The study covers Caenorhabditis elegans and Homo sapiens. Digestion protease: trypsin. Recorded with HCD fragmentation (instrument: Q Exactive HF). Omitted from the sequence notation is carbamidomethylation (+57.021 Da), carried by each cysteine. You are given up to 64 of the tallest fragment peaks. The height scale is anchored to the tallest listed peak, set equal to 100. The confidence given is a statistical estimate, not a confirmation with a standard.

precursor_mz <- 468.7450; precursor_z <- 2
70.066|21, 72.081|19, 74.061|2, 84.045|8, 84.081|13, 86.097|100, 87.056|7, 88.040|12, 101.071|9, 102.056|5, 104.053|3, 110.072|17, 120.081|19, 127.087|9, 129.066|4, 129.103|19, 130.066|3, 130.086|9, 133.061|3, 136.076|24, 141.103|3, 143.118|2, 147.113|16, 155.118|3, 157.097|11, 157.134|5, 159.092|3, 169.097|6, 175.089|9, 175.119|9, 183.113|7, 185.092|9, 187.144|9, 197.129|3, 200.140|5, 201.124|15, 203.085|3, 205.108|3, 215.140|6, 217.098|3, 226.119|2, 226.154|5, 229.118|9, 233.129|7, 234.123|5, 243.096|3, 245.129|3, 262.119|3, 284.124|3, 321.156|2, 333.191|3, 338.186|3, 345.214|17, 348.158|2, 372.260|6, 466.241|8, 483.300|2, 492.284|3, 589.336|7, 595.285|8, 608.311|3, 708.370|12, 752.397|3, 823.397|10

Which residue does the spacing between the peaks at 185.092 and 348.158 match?
For a gap of 163.066, the match is tyrosine (Y), with residue mass 163.063.

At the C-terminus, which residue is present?
K, lysine.

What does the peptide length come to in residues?
It has 8 residues.

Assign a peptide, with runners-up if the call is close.
SPYPFPTK, 90%

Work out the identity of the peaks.
136.076 [imm. Y], 70.066 [imm. P], 120.081 [imm. F], 129.103 [y_1-18], 345.214 [y_3], 147.113 [y_1], 84.081 [imm. K-17], 157.097 [a_2], 185.092 [b_2], 130.086 [y_1-17], 589.336 [y_5], 752.397 [y_6], 492.284 [y_4], 74.061 [imm. T], 348.158 [b_3]